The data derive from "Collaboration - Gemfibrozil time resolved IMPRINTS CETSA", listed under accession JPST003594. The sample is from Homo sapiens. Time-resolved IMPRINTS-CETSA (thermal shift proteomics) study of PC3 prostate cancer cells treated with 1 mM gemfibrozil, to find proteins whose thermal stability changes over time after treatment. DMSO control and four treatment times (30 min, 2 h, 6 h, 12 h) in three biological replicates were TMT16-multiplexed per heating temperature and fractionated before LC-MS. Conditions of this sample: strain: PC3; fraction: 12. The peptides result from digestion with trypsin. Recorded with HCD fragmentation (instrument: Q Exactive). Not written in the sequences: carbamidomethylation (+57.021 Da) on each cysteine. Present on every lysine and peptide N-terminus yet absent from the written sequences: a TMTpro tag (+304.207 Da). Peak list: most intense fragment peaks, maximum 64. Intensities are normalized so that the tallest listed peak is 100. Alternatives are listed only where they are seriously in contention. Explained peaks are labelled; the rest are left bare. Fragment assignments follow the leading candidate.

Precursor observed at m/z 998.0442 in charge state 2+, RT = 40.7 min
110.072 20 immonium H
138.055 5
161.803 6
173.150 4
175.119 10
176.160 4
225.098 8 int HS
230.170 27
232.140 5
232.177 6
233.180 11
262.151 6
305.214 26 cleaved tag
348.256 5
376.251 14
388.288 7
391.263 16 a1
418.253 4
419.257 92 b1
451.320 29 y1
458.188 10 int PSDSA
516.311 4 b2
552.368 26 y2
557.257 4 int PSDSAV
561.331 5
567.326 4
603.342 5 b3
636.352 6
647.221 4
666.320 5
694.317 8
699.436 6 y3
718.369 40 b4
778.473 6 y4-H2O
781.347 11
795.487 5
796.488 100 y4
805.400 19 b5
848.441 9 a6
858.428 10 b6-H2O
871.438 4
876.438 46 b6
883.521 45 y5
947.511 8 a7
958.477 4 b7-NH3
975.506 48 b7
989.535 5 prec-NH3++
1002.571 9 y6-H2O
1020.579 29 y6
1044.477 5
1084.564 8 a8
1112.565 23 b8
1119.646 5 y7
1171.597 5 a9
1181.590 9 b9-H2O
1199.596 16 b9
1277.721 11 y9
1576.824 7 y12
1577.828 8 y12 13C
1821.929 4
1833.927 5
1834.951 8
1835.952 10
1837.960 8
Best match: NPSDSAVHSPFTK 99%
Modifications: only the fixed ones
Precursor mass error: +1.0 ppm
Share of listed intensity explained: 78%
Backbone bonds with an ion: 12 of 12
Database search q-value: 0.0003
Measured neutral mass: 1994.074 Da